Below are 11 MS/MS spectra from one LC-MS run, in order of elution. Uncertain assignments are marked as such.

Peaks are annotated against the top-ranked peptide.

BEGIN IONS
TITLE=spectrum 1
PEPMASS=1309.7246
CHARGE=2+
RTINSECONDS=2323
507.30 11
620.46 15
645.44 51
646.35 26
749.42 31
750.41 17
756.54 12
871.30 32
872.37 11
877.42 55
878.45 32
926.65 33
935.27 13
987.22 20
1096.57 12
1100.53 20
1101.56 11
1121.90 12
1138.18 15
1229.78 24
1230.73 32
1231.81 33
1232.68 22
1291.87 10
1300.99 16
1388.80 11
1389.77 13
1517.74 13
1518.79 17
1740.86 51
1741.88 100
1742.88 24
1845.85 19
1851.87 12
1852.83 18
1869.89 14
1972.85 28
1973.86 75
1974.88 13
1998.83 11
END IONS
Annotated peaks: y4 (645.44), y7 (1100.53), y8 (1229.78), y11 (1740.86), y11++ (871.30), y12++ (935.27), b2 (507.30), b3 (620.46), b4 (749.42), b5 (877.42), b8 (1388.80), b9 (1517.74), b12 (1972.85), b12++ (987.22), b15++ (1121.90), y5-NH3 (756.54), y12-NH3 (1851.87), y4 isotope (646.35), b4 isotope (750.41), b5 isotope (878.45), y7 isotope (1101.56)
Proposed peptide: (+229.16)-NYLEQPGK(+229.16)EC(+125.05)VQPATK(+229.16) as its M+1 isotope
Confidence: 98%
Mods: a TMT 6/10/11-plex tag on the N-terminus, a TMT 6/10/11-plex tag on K8, N-ethylmaleimide on C10 and a TMT 6/10/11-plex tag on K16
Theoretical neutral mass: 2616.4190 Da
Cleavages seen: 8 of 15
Taxon: Mus musculus
Stretches of unproven order: N1-Y2, P6-K8, C10-Q12, P13-T15

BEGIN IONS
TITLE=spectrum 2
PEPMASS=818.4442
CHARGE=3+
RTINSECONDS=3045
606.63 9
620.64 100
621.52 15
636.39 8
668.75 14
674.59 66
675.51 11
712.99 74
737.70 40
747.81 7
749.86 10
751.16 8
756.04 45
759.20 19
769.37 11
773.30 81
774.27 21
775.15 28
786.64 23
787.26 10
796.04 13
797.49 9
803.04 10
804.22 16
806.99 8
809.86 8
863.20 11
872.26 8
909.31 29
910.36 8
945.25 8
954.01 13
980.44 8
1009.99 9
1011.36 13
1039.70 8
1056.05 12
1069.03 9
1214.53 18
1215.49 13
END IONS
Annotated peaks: y8 (909.31), y9 (980.44), y11 (1214.53), y12++ (786.64), y17++ (1056.05), b5 (769.37), b7++ (620.64), b9++ (737.70), b10++ (773.30), b12++ (872.26), b13++ (954.01), b14++ (1011.36), b14+++ (674.59), b15++ (1069.03), b15+++ (712.99), b16+++ (756.04), b12-H2O++ (863.20), y8 isotope (910.36), y11 isotope (1215.49)
Proposed peptide: (+229.16)-NPQSILK(+229.16)PHAPTYN(+0.98)DEGL
Confidence: 80%

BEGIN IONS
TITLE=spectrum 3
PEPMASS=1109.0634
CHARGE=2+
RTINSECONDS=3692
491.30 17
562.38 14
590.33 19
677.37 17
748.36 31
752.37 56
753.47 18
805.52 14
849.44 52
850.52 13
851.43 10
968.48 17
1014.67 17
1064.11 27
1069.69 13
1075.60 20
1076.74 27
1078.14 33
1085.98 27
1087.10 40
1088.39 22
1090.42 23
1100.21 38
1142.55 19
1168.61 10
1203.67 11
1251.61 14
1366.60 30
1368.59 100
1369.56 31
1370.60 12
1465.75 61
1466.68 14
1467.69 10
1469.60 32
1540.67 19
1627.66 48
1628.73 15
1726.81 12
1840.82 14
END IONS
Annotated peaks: y6 (752.37), y7 (851.43), y8 (1014.67), y9 (1142.55), y11 (1368.59), y12 (1469.60), y13 (1540.67), y14 (1627.66), y15 (1726.81), y16 (1840.82), b2 (491.30), b3 (590.33), b4 (677.37), b5 (748.36), b6 (849.44), b8 (1075.60), b9 (1203.67), b10 (1366.60), b11 (1465.75), y14-H2O++ (805.52), a3 (562.38), parent-H2O++ (1100.21), y6 isotope (753.47), b6 isotope (850.52), y11 isotope (1369.56), b11 isotope (1466.68), y14 isotope (1628.73)
Proposed peptide: (+229.16)-FNVSATPEQYVPYS(+27.99)TTR
Confidence: 40%
Close rivals: (+229.16)-FNVSATPEQYVPYST(+27.99)TR - 20%; (+229.16)-FNVSATPEQYVPYSTT(+27.99)R - 20%
Same sequence; the site is what is uncertain.
Taxon: Mus musculus

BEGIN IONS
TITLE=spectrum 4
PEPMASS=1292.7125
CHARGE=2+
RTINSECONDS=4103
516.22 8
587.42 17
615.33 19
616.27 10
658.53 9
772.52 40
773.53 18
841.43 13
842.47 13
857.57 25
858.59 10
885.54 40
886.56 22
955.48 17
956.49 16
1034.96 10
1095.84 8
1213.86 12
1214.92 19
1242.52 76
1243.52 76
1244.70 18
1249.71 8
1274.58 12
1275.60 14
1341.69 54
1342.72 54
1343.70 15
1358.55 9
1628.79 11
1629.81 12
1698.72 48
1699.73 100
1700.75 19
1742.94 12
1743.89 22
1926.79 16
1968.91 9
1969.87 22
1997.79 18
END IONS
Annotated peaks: y4 (516.22), y5 (615.33), y7 (841.43), y8 (955.48), y11 (1242.52), y15 (1698.72), b1 (587.42), b2 (658.53), b3 (772.52), b4 (885.54), b6 (1095.84), b8 (1341.69), b11 (1628.79), b12 (1742.94), b14 (1968.91), a4 (857.57), y5 isotope (616.27), b3 isotope (773.53), b4 isotope (886.56), b8 isotope (1342.72), b11 isotope (1629.81)
Proposed peptide: (+229.16)-K(+229.16)ANIPIMDTGENPEVPFPR as its M+1 isotope
Confidence: 95%
Mods: a TMT 6/10/11-plex tag on the N-terminus and a TMT 6/10/11-plex tag on K1
Theoretical neutral mass: 2582.3932 Da
Cleavages seen: 10 of 18
Taxon: Mus musculus
Stretches of unproven order: P5-I6, M7-D8, T9-E11, P13-E14, P16-R19

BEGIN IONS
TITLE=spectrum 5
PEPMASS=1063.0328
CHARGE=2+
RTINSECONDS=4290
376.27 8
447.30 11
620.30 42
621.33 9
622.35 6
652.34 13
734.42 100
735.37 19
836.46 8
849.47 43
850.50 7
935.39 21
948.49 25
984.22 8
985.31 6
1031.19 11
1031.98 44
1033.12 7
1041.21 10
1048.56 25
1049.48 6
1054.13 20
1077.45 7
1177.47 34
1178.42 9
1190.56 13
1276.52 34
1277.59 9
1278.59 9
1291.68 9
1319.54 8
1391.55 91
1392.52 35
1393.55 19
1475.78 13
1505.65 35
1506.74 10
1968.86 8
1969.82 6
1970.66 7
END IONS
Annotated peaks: y1 (376.27), y2 (447.30), y5 (734.42), y6 (849.47), y7 (948.49), y8 (1077.45), y9 (1190.56), y10 (1319.54), y11 (1505.65), b4 (620.30), b6 (935.39), b7 (1048.56), b8 (1177.47), b9 (1276.52), b10 (1391.55), parent-H2O++ (1054.13), b4 isotope (621.33), y5 isotope (735.37), y6 isotope (850.50), b7 isotope (1049.48), b8 isotope (1178.42), b9 isotope (1277.59), b10 isotope (1392.52), y11 isotope (1506.74)
Proposed peptide: (+229.16)-MSGDWELEVN(+0.98)GTEAK(+229.16)
Confidence: 99%
Mods: a TMT 6/10/11-plex tag on the N-terminus, deamidation on N10 and a TMT 6/10/11-plex tag on K15
Theoretical neutral mass: 2124.0451 Da
Cleavages seen: 9 of 14
Taxon: Mus musculus
Stretches of unproven order: M1-D4, G11-E13

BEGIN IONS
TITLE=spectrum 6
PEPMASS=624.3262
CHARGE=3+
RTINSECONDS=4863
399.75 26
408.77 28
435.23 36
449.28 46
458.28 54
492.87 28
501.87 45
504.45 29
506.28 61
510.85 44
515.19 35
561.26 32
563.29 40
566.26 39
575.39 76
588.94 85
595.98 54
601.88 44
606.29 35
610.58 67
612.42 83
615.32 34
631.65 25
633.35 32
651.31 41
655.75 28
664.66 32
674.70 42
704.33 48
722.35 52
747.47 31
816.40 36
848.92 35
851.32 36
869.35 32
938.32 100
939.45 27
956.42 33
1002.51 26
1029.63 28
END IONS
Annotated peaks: y5 (651.31), y6 (722.35), y7 (869.35), y7++ (435.23), y8 (956.42), y11++ (606.29), b2 (506.28), b3 (563.29), b5 (747.47), b6 (816.40), b6++ (408.77), b7++ (458.28), b8 (1002.51), b8++ (501.87), b9++ (575.39), b14++ (848.92), b8-H2O++ (492.87)
Proposed peptide: (+229.16)-LYGPSS(-18.01)VSFADDFVR
Confidence: 75%
Close rivals: (+229.16)-LYGPS(-18.01)SVSFADDFVR - 15%
Same sequence; the site is what is uncertain.
Taxon: Mus musculus

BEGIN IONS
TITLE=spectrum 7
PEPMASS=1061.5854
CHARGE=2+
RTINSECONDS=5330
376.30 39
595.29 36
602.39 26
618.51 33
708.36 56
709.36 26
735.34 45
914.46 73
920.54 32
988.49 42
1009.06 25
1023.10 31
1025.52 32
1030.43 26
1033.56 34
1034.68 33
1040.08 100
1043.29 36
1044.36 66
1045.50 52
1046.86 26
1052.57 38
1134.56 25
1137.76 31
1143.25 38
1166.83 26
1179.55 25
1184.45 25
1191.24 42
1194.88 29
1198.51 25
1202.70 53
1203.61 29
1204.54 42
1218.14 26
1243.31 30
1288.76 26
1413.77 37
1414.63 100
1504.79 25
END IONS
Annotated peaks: y1 (376.30), y3 (618.51), y7 (988.49), y9 (1202.70), y11 (1414.63), b3 (595.29), b4 (708.36), b6 (920.54), b8 (1134.56), b12 (1504.79), parent-H2O++ (1052.57), b4 isotope (709.36)
Proposed peptide: (+229.16)-AMYLPDTLSPADQ(+0.98)LK(+229.16)
Confidence: 75%

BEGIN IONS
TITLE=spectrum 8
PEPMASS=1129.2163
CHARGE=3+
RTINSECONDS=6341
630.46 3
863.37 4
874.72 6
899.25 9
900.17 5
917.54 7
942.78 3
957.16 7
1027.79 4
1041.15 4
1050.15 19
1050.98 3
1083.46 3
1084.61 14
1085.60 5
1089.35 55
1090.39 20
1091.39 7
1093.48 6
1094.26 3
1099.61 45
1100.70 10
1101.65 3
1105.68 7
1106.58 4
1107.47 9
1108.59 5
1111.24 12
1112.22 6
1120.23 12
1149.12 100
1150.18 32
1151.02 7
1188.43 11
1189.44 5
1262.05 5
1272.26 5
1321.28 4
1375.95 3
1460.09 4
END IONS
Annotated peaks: y10 (863.37), y12 (1089.35), y13 (1188.43), b6++ (630.46), b12++ (957.16), b13++ (1050.15), b14++ (1099.61), b15++ (1149.12), b13-H2O++ (1041.15), y12 isotope (1090.39), y13 isotope (1189.44)
Proposed peptide: (+229.16)-TC(+125.05)DIK(+229.16)DPSQNINWVVPEGGGGPAYN(-17.03)GM
Confidence: 35%

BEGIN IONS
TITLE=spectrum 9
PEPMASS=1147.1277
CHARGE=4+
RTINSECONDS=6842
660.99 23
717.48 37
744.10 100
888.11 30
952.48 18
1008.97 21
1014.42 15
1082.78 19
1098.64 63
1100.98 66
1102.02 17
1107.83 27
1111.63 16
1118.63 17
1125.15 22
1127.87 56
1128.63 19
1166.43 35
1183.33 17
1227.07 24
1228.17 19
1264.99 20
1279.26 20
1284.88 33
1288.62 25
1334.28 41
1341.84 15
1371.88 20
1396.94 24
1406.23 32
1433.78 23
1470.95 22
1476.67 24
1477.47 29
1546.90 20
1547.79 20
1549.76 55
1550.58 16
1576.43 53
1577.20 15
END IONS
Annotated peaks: y13++ (744.10), y18++ (1014.42), y20++ (1127.87), y22++ (1284.88), y27++ (1576.43), y30+++ (1227.07), y31+++ (1264.99), y32+++ (1288.62), y33+++ (1334.28), y34+++ (1371.88), b8++ (660.99), b9 (1433.78), b9++ (717.48), b12++ (888.11), b13++ (952.48), b14++ (1008.97), b16++ (1166.43), b18++ (1279.26), b23++ (1549.76), b35+++ (1470.95), y20-H2O++ (1118.63), y24-H2O++ (1396.94)
Proposed peptide: (+229.16)-EILHAIGK(+229.16)IPEDEIWQPEPESLDVPARPITSTFLER as its M+1 isotope
Confidence: 25%
Close rivals: (+229.16)-EILHAIGK(+229.16)IPEDEIWQ(+0.98)PEPESLDVPARPITSTFLER - 10%

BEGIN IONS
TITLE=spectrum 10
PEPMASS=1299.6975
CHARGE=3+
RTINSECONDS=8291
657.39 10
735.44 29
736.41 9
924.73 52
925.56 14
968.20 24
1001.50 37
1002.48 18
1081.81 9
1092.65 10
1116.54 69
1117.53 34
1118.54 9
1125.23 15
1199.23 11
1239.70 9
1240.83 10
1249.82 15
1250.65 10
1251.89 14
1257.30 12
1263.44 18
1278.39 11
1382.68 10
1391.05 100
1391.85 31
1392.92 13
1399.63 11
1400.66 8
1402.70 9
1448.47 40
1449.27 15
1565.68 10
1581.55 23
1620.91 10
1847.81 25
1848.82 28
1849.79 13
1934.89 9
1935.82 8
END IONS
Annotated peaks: y4 (735.44), y5 (1092.65), y6 (1239.70), y7 (1402.70), y8 (1565.68), y11 (1847.81), y12 (1934.89), y12++ (968.20), y14++ (1081.81), y15++ (1125.23), y20++ (1391.05), y21++ (1448.47), b4 (657.39), b7 (1001.50), b8 (1116.54), b11 (1399.63), b24++ (1581.55), b11-NH3 (1382.68), b15++ or y11++ (924.73), y4 isotope (736.41), b7 isotope (1002.48), b8 isotope (1117.53), b11 isotope (1400.66), y12 isotope (1935.82)
Proposed peptide: (+229.16)-SNLLTQDN(+0.98)GILTFSNLSPGQYYFK(+229.16)PMMK(+229.16) as its M+1 isotope
Confidence: 80%
Close rivals: (+229.16)-SNLLTQDNGILTFSN(+0.98)LSPGQYYFK(+229.16)PMMK(+229.16) as its M+1 isotope - 5%
Taxon: Mus musculus

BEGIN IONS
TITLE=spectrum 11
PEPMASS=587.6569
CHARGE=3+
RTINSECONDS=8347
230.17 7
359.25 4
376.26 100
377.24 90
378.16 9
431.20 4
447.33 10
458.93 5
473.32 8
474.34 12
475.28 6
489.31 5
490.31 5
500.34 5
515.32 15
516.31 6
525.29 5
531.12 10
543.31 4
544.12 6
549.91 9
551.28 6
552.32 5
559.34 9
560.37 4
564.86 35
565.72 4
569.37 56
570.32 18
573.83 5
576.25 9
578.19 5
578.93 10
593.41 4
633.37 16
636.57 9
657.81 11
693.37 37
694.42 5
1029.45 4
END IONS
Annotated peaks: y1 (376.26), y2 (447.33), y3 (576.25), y4 (633.37), b3 (431.20), b4 (544.12), b8++ (458.93), b9 (1029.45), b10++ (564.86), b11++ (593.41), b12++ (657.81), b13++ (693.37), y1-NH3 (359.25), y3-NH3 (559.34), y8++ or b9++ (515.32), y3-NH3 isotope (560.37)
Proposed peptide: C(+125.05)MALSTAILVGEAK(+229.16)
Confidence: 99%
Mods: N-ethylmaleimide on C1 and a TMT 6/10/11-plex tag on K14
Theoretical neutral mass: 1759.9415 Da
Cleavages seen: 8 of 13
Taxon: Mus musculus
Stretches of unproven order: C1-A3, S5-I8

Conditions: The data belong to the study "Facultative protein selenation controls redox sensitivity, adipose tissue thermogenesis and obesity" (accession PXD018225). The specimen is from Mus musculus. Peptides were generated by digestion with trypsin. Peptides were fragmented with CID and the spectra were recorded on LTQ Orbitrap Velos. Fragment masses are of low resolution, good to about 0.5 m/z.